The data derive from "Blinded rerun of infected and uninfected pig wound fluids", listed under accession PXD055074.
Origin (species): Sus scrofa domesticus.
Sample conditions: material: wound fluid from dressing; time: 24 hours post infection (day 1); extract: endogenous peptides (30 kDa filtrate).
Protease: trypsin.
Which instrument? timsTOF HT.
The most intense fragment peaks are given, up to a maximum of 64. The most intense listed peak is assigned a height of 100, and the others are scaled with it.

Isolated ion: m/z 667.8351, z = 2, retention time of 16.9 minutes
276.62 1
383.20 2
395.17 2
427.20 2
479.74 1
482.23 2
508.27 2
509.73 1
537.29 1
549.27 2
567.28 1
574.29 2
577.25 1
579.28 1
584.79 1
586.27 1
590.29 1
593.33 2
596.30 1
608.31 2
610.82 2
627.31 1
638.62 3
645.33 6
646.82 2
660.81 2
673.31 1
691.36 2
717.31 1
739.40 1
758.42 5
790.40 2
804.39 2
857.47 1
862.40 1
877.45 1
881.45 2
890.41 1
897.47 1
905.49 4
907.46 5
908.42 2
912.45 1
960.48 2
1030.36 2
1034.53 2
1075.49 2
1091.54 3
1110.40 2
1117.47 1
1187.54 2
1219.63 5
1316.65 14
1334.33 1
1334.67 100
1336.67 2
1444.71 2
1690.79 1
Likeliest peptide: DKGEFLAEGGGVR
Assignment confidence: high, 90%
Other possibilities: none
Mods: none
Theoretical neutral mass: 1333.6626 Da
Mass error: -5.2 ppm
Matched intensity: 60%
Bond coverage: 8 of 12
Precursor neutral mass: 1333.656 Da
Order not shown by the fragments: G9-R13
Marked peaks:
prec: 1334.67
y_7: 645.33
y_8: 758.42
y_12: 1219.63
y_9: 905.49
y_11: 1091.54
y_6: 574.29
a_5: 549.27
y_10: 1034.53
b_8: 890.41
b_5: 577.25
b_6-NH3: 673.31